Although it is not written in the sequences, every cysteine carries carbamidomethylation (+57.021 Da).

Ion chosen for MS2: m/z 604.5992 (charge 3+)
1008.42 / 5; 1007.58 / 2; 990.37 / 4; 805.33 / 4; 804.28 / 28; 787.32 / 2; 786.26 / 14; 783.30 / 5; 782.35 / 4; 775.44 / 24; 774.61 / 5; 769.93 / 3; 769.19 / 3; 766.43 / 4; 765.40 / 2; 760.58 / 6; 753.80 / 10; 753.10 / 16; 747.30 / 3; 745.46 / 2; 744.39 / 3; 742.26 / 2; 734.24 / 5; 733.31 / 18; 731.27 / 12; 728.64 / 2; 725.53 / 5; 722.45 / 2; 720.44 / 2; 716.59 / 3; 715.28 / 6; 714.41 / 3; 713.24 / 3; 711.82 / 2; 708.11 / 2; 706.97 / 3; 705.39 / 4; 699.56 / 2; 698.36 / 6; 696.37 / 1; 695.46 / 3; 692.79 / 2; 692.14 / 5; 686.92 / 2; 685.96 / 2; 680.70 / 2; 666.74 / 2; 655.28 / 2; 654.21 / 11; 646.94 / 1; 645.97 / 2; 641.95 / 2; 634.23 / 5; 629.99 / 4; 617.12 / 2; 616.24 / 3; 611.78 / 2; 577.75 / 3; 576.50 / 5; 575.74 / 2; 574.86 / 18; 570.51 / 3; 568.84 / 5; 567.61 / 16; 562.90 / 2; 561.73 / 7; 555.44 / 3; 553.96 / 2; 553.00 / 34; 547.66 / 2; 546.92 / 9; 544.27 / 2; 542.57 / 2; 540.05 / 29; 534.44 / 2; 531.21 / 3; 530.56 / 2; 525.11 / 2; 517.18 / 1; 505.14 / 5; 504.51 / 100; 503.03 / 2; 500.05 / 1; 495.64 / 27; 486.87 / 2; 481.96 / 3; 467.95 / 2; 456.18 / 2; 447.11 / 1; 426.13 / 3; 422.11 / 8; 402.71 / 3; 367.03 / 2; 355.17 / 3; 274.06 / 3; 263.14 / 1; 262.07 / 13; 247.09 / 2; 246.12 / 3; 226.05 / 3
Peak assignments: 262.07: y2 | 422.11: y3 | 553.00: y4 | 654.21: y5 | 783.30: y6 | 1008.42: y8 | 504.51: y8^2 | 540.05: y9^2 | 769.93: y13^2 | 274.06: b2 | 634.23: b5 | 733.31: b6 | 804.28: b7 | 495.64: y8-18^2 | 616.24: b5-18 | 715.28: b6-18 | 786.26: b7-18 | 246.12: a2 | 553.96: y4 isotope | 617.12: b5-18 isotope | 655.28: y5 isotope | 734.24: b6 isotope | 787.32: b7-18 isotope | 805.33: b7 isotope
Top hit: CICTVVAPQQ[+0.9840]TMCSR [toss-up]; else CICTVVAPQ[+0.9840]QTMCSR [long shot]

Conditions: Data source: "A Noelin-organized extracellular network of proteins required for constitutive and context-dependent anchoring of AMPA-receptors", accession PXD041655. Organisms in this study: Mus musculus and Rattus norvegicus. Conditions of this sample: method: Orbitrap Elite, nanoLC-MS/MS, CID top-10, positive; genotype: wild type; treatment: affinity purification with anti-His-tag antibody. The protease used was trypsin. Precursor fragmentation: CID. The fragment scans are low resolution (about ±0.5 m/z).